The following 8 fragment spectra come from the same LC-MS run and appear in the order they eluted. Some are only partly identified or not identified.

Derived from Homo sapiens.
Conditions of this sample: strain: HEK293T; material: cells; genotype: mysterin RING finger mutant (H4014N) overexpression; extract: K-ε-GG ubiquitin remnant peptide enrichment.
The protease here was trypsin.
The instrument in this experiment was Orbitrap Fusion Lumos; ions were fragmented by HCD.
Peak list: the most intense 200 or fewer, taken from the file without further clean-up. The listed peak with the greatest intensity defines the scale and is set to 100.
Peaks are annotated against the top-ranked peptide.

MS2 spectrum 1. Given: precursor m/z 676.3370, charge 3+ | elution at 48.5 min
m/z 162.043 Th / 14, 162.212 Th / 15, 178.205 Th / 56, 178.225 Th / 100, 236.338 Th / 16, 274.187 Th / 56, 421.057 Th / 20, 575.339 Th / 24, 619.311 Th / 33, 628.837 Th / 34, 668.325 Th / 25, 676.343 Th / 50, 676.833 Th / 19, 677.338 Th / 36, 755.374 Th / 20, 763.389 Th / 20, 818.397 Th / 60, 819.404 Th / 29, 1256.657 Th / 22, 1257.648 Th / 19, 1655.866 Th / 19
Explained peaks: 274.19 y2, 619.31 y5, 818.40 y7, 1256.66 y10, 628.84 y10++, 819.40 y7 isotope
Rank 1: GNTFVHDPK[+114.0429]VAQETDVR, probability 90%

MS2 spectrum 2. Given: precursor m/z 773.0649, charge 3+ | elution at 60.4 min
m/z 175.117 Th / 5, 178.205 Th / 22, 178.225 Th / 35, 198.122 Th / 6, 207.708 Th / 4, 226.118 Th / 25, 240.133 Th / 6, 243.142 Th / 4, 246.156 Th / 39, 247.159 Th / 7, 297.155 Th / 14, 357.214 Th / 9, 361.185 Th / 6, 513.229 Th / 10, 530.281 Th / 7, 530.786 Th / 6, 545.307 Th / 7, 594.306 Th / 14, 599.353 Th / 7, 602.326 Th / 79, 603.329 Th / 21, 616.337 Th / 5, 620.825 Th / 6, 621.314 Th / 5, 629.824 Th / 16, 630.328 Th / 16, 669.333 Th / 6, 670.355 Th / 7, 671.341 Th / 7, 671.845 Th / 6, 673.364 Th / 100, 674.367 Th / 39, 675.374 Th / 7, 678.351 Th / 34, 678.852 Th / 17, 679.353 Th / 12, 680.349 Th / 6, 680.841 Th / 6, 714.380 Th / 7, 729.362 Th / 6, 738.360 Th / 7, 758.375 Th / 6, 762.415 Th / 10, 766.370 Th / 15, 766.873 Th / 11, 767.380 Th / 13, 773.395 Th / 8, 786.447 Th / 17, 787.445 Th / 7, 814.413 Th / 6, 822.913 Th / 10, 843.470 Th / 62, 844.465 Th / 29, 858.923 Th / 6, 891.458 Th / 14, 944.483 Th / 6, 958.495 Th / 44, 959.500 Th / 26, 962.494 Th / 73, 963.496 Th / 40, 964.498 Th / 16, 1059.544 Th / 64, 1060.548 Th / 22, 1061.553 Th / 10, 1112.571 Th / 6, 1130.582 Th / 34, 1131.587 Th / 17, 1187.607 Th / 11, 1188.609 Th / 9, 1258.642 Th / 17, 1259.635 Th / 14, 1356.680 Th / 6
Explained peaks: 175.12 y1, 246.16 y2, 361.19 y3, 545.31 y5, 602.33 y6, 673.36 y7, 786.45 y8, 843.47 y9, 958.50 y10, 1130.58 y12, 678.35 y14++, 357.21 b3, 599.35 b4, 762.42 b5, 891.46 b6, 962.49 b7, 1059.54 b8, 530.28 b8++, 1187.61 b9, 594.31 b9++, 1258.64 b10, 629.82 b10++, 766.37 b13++, 822.91 b14++, 1112.57 y12-H2O, 240.13 b2-H2O, 944.48 b7-H2O, 620.83 b10-H2O++, 621.31 b10-NH3++, 671.34 b11-H2O++, 198.12 internal PQ-CO, 226.12 internal PQ, 297.16 internal APQ, 513.23 internal PQATD, 247.16 y2 isotope, 530.79 b8++ isotope, 603.33 y6 isotope, 630.33 b10++ isotope, 671.85 b11-H2O++ isotope, 674.37 y7 isotope, 675.37 y7 2nd isotope, 678.85 y14++ isotope, 679.35 y14++ 2nd isotope, 766.87 b13++ isotope, 767.38 b13++ 2nd isotope, 787.45 y8 isotope, 959.50 y10 isotope, 963.50 b7 isotope, 964.50 b7 2nd isotope, 1060.55 b8 isotope, 1061.55 b8 2nd isotope, 1131.59 y12 isotope, 1188.61 b9 isotope, 1259.64 b10 isotope
Rank 1: KEVK[+114.0429]YEAPQATDGLAGALDAR, probability 95%

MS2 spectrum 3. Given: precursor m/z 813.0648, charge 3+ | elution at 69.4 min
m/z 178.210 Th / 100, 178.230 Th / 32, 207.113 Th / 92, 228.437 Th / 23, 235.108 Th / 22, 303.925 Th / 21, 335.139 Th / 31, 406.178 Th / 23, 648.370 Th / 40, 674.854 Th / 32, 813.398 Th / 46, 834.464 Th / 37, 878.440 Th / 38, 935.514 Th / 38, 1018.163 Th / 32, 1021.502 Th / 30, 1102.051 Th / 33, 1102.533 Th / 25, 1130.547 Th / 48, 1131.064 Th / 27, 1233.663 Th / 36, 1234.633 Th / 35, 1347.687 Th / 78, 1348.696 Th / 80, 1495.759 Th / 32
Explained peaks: 648.37 y5, 834.46 y7, 935.51 y8, 1233.66 y11, 1347.69 y13, 878.44 y16++, 1102.05 y20++, 235.11 b2, 207.11 a2, 1348.70 y13 isotope
Rank 1: AYYGNINFFGGPSNTSVK[+114.0429]TSAK, probability 85%

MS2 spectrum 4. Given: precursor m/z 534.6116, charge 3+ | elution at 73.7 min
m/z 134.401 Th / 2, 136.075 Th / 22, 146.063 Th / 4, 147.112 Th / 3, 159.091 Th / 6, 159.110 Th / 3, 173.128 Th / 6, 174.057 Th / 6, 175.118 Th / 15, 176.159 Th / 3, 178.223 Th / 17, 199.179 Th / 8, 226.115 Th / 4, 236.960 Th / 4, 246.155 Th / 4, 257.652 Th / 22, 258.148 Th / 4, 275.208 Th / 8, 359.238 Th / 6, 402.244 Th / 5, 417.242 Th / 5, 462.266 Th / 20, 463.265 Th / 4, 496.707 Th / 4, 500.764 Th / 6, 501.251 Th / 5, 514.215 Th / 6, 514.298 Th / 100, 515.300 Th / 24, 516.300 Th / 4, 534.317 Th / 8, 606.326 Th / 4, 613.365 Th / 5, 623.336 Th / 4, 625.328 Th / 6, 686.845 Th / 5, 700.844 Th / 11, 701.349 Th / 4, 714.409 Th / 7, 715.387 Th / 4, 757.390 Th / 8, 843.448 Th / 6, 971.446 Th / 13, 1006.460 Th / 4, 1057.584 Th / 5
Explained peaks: 175.12 y1, 417.24 y3, 514.30 y4, 257.65 y4++, 613.37 y5, 714.41 y6, 843.45 y7, 1057.58 y9, 174.06 b1, 971.45 b7-H2O, 146.06 a1, 515.30 y4 isotope, 516.30 y4 2nd isotope
Rank 1: [+42.0106]-MEK[+114.0429]TLETVPLER, probability 99%

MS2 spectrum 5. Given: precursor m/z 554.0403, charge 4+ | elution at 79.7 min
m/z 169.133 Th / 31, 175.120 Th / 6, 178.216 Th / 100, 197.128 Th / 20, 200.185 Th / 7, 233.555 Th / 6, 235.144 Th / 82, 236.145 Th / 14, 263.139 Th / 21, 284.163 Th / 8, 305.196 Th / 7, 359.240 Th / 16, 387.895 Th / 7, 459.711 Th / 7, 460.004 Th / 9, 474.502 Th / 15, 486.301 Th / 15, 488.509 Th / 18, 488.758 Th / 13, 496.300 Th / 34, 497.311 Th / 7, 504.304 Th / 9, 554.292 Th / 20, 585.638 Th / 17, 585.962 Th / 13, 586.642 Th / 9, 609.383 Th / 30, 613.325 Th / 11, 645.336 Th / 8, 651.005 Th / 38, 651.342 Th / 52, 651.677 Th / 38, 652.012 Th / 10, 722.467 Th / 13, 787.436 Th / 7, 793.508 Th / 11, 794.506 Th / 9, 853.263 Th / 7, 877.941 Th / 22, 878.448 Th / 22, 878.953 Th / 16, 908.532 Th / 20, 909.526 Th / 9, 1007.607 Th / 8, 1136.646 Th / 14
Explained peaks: 175.12 y1, 359.24 y3, 496.30 y4, 609.38 y5, 305.20 y5++, 722.47 y6, 793.51 y7, 908.53 y8, 1007.61 y9, 504.30 y9++, 1136.65 y10, 877.94 y14++, 585.64 y14+++, 651.01 y16+++, 488.51 y16++++, 263.14 b2, 235.14 a2, 169.13 internal VP-CO, 197.13 internal VP, 284.16 internal PVS, 236.15 a2 isotope, 488.76 y16++++ isotope, 651.34 y16+++ isotope, 651.68 y16+++ 2nd isotope, 652.01 y16+++ 3rd isotope, 794.51 y7 isotope, 878.45 y14++ isotope, 878.95 y14++ 2nd isotope
Rank 1: YVPVSC[+57.0215]EK[+114.0429]EVDALLHLAR, probability 99%

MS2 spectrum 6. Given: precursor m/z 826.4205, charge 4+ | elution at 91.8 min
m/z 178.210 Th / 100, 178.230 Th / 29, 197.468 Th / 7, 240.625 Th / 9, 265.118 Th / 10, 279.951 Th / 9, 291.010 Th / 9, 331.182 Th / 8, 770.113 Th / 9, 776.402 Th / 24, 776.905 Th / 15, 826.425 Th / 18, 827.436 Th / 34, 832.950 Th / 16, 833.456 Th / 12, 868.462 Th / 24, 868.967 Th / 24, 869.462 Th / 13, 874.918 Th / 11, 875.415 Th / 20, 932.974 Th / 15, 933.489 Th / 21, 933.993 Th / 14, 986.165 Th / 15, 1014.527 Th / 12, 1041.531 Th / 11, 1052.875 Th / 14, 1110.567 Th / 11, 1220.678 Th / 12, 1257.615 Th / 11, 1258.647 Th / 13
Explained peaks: 1220.68 y9, 776.40 y12++, 832.95 y13++, 868.46 y14++, 932.97 y15++, 1014.53 y16++, 1041.53 b9, 1052.88 b26+++, 1110.57 b10-H2O, 1257.62 b11-H2O, 776.91 y12++ isotope, 833.46 y13++ isotope, 868.97 y14++ isotope, 869.46 y14++ 2nd isotope
Rank 1: FSLLSQHDISFYEALESDPLHK[+114.0429]ELLEK, probability 50%; or FSLLSQHDISFYEALESDPLHKELLEK[+114.0429], probability 40%

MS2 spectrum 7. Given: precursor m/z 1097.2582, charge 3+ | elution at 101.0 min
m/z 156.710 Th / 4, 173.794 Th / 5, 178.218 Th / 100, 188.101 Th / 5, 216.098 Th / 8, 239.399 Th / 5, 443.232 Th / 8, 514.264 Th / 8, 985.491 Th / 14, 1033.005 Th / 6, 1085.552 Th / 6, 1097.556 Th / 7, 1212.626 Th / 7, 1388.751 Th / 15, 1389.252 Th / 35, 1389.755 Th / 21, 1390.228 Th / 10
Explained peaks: 985.49 y10, 1388.75 y25++, 216.10 b2, 443.23 b4, 514.26 b5, 1212.63 b11, 188.10 a2, 1389.25 y25++ isotope, 1389.76 y25++ 2nd isotope
Rank 1: NTNLAPSLQLC[+57.0215]QLGVK[+114.0429]LLQVGEEGPQAVAK, probability 60%

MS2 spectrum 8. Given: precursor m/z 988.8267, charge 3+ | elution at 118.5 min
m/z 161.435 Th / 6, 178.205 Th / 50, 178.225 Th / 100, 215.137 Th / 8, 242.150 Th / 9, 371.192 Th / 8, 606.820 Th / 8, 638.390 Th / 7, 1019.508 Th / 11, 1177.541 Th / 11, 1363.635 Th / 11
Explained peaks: 1019.51 y8, 242.15 b3, 1177.54 b11, 1363.64 b12
Rank 1: GLAFIQDPDGYWIEILNPNK[+114.0429]MATLM, probability 60%